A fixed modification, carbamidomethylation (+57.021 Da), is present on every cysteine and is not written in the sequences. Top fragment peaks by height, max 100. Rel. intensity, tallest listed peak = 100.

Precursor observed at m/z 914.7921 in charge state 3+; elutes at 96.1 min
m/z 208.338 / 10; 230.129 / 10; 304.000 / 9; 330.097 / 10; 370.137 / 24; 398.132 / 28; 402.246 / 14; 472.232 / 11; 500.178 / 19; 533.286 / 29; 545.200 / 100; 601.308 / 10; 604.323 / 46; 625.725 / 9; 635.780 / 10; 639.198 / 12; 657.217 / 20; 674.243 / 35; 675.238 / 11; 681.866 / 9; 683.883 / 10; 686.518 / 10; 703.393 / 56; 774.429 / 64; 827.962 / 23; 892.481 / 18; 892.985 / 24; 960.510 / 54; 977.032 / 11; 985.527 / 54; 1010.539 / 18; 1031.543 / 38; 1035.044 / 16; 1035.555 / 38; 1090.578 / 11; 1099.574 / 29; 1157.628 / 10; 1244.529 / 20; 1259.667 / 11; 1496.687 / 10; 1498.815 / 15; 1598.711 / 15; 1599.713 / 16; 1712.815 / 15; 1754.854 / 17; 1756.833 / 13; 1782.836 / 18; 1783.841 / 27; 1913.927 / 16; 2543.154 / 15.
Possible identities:
1. (pyro)-QGDNFEVWERPLSGLAWAVAMINR, probability 0.99
Formula: C124H184N34O35S
Monoisotopic mass: 2741.3384 Da
Error: +5.9 ppm
Share of listed intensity explained: 74%
Backbone bonds with an ion: 15 of 23
Protein match: Alpha-galactosidase A (GLA, P06280)
Location: 333-356
Measured neutral mass: 2741.354 Da
Marked peaks:
y3: 402.246
y4: 533.286
y5: 604.323
y6: 703.393
y7: 774.429
y8: 960.510
y9: 1031.543
y14: 1498.815
y15++: 827.962
y16++: 892.481
y17++: 985.527
y18++: 1035.044
y19++: 1099.574
b4: 398.132
b5: 545.200
b6: 674.243
b10: 1244.529
b14: 1598.711
b16: 1782.836
y19-H2O++: 1090.578
b6-NH3: 657.217
a4: 370.137
a16: 1754.854
int(WER): 472.232
y16++ isotope: 892.985
b14 isotope: 1599.713
b16 isotope: 1783.841

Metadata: Sample species: Homo sapiens. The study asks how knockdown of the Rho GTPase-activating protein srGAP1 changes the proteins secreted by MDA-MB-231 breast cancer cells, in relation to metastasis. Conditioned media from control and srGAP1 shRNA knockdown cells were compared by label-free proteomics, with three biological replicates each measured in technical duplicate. The sample: strain: MDA-MB-231; material: conditioned medium (secretome); health: breast cancer; time: 48 h conditioning. Digestion enzyme: trypsin. Acquisition instrument: Q Exactive HF.